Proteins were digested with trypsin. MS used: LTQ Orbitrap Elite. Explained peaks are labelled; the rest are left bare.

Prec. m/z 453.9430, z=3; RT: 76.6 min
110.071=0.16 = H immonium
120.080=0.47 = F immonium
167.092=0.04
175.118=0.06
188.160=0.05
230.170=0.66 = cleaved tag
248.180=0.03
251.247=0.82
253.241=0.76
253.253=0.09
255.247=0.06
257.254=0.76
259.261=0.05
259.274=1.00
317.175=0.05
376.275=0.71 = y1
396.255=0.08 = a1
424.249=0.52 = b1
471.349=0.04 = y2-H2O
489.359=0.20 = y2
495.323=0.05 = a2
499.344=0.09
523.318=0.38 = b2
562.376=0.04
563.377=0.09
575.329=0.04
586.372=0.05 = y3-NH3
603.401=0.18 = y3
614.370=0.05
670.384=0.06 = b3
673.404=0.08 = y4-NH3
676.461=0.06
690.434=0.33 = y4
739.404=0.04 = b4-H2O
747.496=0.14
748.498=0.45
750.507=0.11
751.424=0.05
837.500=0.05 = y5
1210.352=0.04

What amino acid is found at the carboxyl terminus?
Lysine [K].

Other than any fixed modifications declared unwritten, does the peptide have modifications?
Yes (a TMT 6/10/11-plex tag on the N-terminus, carbamidomethylation on H1 and a TMT 6/10/11-plex tag on K7).

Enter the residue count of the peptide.
The peptide is 7 residues long.

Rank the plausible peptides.
[TMT6plex]-H[Carbamidomethyl]VFSNLK[TMT6plex], fairly confident